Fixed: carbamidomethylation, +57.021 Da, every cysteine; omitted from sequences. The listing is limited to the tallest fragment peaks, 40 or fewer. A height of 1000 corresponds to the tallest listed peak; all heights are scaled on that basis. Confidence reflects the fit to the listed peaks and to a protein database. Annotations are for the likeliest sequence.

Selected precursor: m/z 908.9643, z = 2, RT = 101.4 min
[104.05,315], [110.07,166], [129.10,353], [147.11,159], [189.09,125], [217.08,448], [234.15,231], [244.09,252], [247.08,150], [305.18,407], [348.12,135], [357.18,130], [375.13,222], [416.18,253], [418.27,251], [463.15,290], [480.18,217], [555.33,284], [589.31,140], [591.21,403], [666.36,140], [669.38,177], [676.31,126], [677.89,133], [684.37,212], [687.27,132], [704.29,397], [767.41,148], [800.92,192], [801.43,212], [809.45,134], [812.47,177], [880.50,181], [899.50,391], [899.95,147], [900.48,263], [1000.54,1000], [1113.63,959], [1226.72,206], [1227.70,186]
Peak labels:
- 104.05: imm(M)
- 110.07: imm(H)
- 129.10: y1-H2O
- 147.11: y1
- 189.09: a2
- 217.08: b2
- 234.15: y2
- 244.09: internal DQ
- 247.08: internal DM
- 305.18: y3
- 348.12: b3
- 357.18: internal DQI
- 375.13: internal MDQ
- 418.27: y4
- 463.15: b4
- 555.33: y5
- 591.21: b5
- 666.36: y6-H2O
- 669.38: y12-NH3(2+)
- 677.89: y12(2+)
- 684.37: y6
- 687.27: b6-NH3
- 704.29: b6
- 800.92: y14(2+)
- 801.43: y14(2+) M+1
- 812.47: y7
- 899.50: y8
- 899.95: precursor-H2O(2+)
- 1000.54: y9
- 1113.63: y10
- 1226.72: y11
ID: TDMDQIITSKEHLASK, 0.99
PTMs: none; Matched intensity: 84%; Cleavages seen: 14 of 15; Organism: Homo sapiens; Observed mass: 1815.914 Da

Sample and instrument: The origin of the sample is Homo sapiens. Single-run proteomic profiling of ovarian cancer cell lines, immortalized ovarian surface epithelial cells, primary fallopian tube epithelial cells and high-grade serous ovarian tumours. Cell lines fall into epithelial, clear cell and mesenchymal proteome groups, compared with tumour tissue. The sample: material: cell line; strain: IOSE397. Peptides were produced with trypsin as the protease. The data were collected using HCD fragmentation.